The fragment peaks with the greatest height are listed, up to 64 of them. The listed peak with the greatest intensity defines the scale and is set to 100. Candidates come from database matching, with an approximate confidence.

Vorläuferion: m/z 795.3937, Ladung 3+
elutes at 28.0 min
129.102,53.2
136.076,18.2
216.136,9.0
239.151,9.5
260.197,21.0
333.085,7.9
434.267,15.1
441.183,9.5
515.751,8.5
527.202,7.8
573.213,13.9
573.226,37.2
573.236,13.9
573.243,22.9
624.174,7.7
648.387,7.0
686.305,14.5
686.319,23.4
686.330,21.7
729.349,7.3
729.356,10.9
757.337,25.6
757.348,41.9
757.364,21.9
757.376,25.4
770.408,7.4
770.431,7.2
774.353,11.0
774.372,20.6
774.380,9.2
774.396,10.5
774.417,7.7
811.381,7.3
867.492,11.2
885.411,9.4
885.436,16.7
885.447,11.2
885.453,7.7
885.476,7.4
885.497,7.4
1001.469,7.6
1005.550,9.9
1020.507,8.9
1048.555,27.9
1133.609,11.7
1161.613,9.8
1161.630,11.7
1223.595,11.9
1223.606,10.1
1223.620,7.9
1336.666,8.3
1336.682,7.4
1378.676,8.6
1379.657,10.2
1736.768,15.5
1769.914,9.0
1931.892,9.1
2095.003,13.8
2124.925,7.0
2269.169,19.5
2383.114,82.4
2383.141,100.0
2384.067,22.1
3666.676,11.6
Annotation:
- 136.076: imm. Y
- 260.197: y2
- 333.085: internal CDN
- 434.267: y4
- 441.183: b4-NH3
- 515.751: b9-H2O²⁺
- 573.226: b5
- 648.387: y6
- 686.305: b6
- 729.356: a7
- 757.348: b7
- 811.381: b14²⁺
- 885.447: b8
- 1005.550: y9
- 1048.555: b9
- 1133.609: a10
- 1161.613: b10
- 1223.595: y11
- 1336.666: y12
- 1379.657: b12
- 1736.768: b15
- 2124.925: b19
- 2269.169: y20
Matches:
- DDRADLAKYICDNQDTISSKL, 99%
Modifications: none
Calculated mass: 2383.1326 Da
Intensity explained: 33%
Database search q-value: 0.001
Protein match: Albumin (ALB, P02769)
Neutral mass: 2383.159 Da
Residues the ladder does not order: D2-D5, C11-D12, N13-Q14, T16-I17, K20-L21

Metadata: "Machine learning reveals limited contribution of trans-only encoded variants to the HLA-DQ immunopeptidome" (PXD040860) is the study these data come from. Sample origin: Homo sapiens. The sample: run type: fraction series; strain: IHW09023; material: HLA-homozygous B lymphoblastoid cells; medium: RPMI with 15% fetal bovine serum and sodium pyruvate; extract: HLA-DQ-bound peptides (SPVL3 antibody affinity eluate); fraction: RP-HPLC fraction 23. The samples were not digested with a protease. Acquired on TripleTOF 5600.